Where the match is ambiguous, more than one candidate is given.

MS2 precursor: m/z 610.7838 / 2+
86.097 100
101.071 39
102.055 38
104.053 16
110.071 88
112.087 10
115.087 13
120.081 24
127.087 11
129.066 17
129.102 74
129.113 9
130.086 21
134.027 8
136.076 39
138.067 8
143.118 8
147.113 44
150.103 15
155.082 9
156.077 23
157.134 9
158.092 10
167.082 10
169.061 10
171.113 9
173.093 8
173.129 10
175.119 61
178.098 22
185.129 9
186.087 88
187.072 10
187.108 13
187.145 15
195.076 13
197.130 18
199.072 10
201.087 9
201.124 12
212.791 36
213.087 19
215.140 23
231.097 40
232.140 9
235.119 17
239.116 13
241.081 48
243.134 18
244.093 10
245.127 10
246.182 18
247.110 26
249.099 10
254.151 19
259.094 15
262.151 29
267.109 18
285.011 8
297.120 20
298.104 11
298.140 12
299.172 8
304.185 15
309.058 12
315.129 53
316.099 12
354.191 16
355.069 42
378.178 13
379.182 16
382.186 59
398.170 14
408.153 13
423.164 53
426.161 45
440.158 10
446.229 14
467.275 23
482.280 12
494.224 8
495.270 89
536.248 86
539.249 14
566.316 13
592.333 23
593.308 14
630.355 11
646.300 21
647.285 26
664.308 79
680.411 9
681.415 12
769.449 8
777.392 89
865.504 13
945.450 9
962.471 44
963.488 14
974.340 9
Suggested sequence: EEGQLQLC[+58.0055]SR, probability 0.99
Share of listed intensity explained: 40%
Backbone bonds with an ion: 7 of 9
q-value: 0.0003
Neutral mass: 1219.553 Da
Residues the ladder does not order: G3-Q4
Fragment ions: 86.097 (imm L/I) | 101.071 (imm Q) | 102.055 (a1) | 112.087 (imm R-NH3) | 129.113 (imm R) | 158.092 (y1-NH3) | 175.119 (y1) | 231.097 (a2) | 241.081 (b2-H2O) | 245.127 (y2-NH3) | 259.094 (b2) | 262.151 (y2) | 297.120 (int(EGQ-H2O)) | 298.104 (b3-H2O) | 299.172 (int(GQL)) | 315.129 (int(EGQ)) | 423.164 (y3) | 426.161 (b4-H2O) | 536.248 (y4) | 539.249 (b5-H2O) | 646.300 (y5-H2O) | 647.285 (y5-NH3) | 664.308 (y5) | 777.392 (y6) | 945.450 (y8-NH3) | 962.471 (y8)

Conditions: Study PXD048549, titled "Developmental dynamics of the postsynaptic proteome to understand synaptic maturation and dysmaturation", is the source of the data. Species in the dataset: Callithrix jacchus and Mus musculus. The study tracks how the protein composition of the postsynaptic density changes during brain development in mice (2 to 12 weeks) and common marmosets (0 to 24 months) using label-free proteomics of purified postsynaptic density fractions. This dataset holds a single marmoset brain run, so it supports no within-dataset comparison. Recorded for this sample: health: normal; time: adult; extract: postsynaptic density fraction. Enzyme: trypsin. For these measurements the instrument was Q Exactive HF-X and fragmentation was done by HCD.